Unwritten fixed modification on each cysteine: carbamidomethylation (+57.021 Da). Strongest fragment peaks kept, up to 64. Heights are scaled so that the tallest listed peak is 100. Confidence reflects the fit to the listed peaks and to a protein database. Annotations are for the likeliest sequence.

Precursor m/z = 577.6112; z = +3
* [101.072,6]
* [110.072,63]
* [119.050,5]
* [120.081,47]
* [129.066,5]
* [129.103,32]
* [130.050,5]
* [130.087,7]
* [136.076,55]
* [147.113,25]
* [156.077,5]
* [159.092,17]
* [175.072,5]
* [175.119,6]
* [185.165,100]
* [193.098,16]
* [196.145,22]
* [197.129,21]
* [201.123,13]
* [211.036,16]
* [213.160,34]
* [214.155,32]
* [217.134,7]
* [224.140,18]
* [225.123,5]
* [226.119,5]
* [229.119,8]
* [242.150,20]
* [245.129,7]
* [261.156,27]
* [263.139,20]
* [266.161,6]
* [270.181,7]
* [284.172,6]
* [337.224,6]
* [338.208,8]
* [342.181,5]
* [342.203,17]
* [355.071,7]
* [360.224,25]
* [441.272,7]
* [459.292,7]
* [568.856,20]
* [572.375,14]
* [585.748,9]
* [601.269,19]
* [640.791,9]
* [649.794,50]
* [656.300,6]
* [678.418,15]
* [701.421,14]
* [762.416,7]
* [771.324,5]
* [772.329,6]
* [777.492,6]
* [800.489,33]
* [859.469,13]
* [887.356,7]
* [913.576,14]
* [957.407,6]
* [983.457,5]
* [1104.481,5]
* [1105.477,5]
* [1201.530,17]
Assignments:
y(1) +K: 147.113
y(2) +H: 284.172
y(5) +EDQ: 656.300
y(6) +D: 771.324
y(7) +W: 957.407
y(8) +F: 1104.481
y(9) +P: 1201.530
y(9)(2+): 601.269
y(10)(2+) +P: 649.794
b(2) +LV: 213.160
b(3) +G: 270.181
y(1)-18: 129.103
y(1)-17: 130.087
y(2)-18: 266.161
y(10)-18(2+): 640.791
a(2): 185.165
PF-28 internal: 217.134
PF internal: 245.129
PPF internal: 342.181
PPFWDE internal: 772.329
immonium Q: 101.072
immonium H: 110.072
immonium F: 120.081
immonium Y: 136.076
immonium W: 159.092
y(8) 13C: 1105.477
Potential peptides:
#1 LVGYPPFWDEDQHK, 0.99
Modified residues: none
Elemental formula: C82H111N19O23
Calculated monoisotopic mass: 1729.8100 Da
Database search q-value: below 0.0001
Observed mass: 1729.812 Da
Cleavage: one end was not made by the enzyme

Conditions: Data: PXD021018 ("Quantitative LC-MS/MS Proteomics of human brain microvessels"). The biological material was derived from Homo sapiens. Conditions of this sample: material: brain microvessels; extract: tryptic peptides (FASP). The proteins underwent trypsin digestion. MS instrument: Q Exactive HF | fragmentation: HCD.